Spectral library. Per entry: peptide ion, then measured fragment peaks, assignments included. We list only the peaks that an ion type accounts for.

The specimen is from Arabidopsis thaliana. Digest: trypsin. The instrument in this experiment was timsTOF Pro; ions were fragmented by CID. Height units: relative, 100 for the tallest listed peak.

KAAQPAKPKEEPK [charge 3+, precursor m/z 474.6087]
364.202	14	y6^2+
382.214	20	b4-NH3
484.248	51	y4-H2O
502.244	10	y4
512.294	61	y9^2+
603.340	11	y11-NH3^2+
638.355	12	b12^2+
647.367	16	y12^2+
695.414	11	b7
727.410	100	y6
775.431	9	b8-NH3
926.537	15	y8
1023.600	34	y9
1133.644	68	y10-H2O
Match confidence: high, 99%

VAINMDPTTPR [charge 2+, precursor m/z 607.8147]
299.173	4	int AIN
373.224	4	y3
522.768	6	y9^2+
571.329	100	y5
598.811	10	p-H2O^2+
686.357	41	y6
817.399	44	y7
931.440	49	y8
1044.537	9	y9
Match confidence: high, 99%

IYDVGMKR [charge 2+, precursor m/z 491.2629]
249.166	9	a2
277.157	2	b2
286.190	3	y2-NH3
295.681	2	y5^2+
303.213	2	y2
392.186	12	b3
434.261	4	y3
474.258	5	y4-NH3
573.332	5	y5-NH3
590.354	42	y5
687.360	12	y6-H2O
705.380	100	y6
850.432	5	y7-H2O
868.444	77	y7
Match confidence: high, 99%

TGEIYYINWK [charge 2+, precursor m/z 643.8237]
270.116	7	b3-H2O
288.117	12	b3
391.199	5	int YIN
447.235	5	y3
560.324	25	y4
723.389	100	y5
886.462	33	y6
999.539	11	y7
Match confidence: high, 99%

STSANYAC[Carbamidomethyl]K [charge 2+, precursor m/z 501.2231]
307.152	12	y2
363.666	13	y6^2+
378.192	5	y3
541.249	12	y4
638.270	10	y5-NH3
655.296	34	y5
726.334	33	y6
796.348	3	y7-NH3
813.366	100	y7
Match confidence: high, 99%